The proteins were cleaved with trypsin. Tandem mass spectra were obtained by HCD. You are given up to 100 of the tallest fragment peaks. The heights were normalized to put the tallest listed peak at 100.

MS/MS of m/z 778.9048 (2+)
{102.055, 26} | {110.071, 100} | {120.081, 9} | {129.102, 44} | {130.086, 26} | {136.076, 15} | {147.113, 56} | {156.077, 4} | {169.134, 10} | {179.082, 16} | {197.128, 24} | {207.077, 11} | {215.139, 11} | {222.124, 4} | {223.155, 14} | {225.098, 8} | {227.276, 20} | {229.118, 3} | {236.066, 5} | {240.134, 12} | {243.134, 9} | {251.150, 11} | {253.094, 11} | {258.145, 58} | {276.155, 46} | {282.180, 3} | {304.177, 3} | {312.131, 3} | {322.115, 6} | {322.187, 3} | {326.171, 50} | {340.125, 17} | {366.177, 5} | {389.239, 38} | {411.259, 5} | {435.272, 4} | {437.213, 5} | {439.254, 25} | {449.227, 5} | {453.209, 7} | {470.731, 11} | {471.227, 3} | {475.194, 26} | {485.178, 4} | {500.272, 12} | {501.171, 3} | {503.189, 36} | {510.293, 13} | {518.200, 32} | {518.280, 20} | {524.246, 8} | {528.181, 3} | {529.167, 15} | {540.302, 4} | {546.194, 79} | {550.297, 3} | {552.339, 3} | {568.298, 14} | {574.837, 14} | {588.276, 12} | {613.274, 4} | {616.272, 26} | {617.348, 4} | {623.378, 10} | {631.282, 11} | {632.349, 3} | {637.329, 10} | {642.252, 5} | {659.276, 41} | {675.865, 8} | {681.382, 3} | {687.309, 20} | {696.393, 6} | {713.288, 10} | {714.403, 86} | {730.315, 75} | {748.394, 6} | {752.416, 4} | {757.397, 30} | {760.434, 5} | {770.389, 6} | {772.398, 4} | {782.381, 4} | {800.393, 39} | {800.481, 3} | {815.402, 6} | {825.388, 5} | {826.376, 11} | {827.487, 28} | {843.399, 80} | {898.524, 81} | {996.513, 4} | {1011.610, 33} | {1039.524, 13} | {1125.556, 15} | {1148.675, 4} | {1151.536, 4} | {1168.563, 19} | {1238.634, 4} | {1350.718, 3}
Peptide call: [+43.0058]-YSDHIALPVEIEK
Estimated probability: 90%
Also possible: -
Modifications: carbamylation on the N-terminus
Share of listed intensity explained: 76%
Backbone bonds with an ion: 12 of 12
Observed mass: 1555.795 Da
Order not shown by the fragments: none
Peak labels:
* 102.055 = immonium E
* 110.071 = immonium H
* 129.102 = y1-18
* 130.086 = y1-17
* 136.076 = immonium Y
* 147.113 = y1
* 169.134 = int PV-28
* 179.082 = a1
* 197.128 = int PV
* 207.077 = b1
* 215.139 = int EI-28
* 223.155 = int HI-28
* 225.098 = int DH-28
* 229.118 = int VE
* 243.134 = int EI
* 251.150 = int HI
* 253.094 = int DH
* 258.145 = y2-18
* 276.155 = y2
* 282.180 = int ALP
* 322.115 = int SDH-18
* 322.187 = int HIA
* 326.171 = int PVE
* 340.125 = int SDH
* 366.177 = int DHI
* 389.239 = y3
* 435.272 = int HIAL
* 437.213 = int DHIA
* 439.254 = int LPVE
* 453.209 = int SDHI
* 470.731 = b8(2+)
* 500.272 = y4-18
* 518.200 = a4
* 518.280 = y4
* 528.181 = b4-18
* 546.194 = b4
* 568.298 = int PVEIE
* 574.837 = y10(2+)
* 617.348 = y5
* 631.282 = a5
* 632.349 = y11(2+)
* 659.276 = b5
* 675.865 = y12(2+)
* 696.393 = y6-18
* 714.403 = y6
* 730.315 = b6
* 770.389 = p-17(2+)
* 815.402 = a7
* 825.388 = b7-18
* 827.487 = y7
* 843.399 = b7
* 898.524 = y8
* 1011.610 = y9
* 1039.524 = b9
* 1148.675 = y10
* 1168.563 = b10
* 1350.718 = y12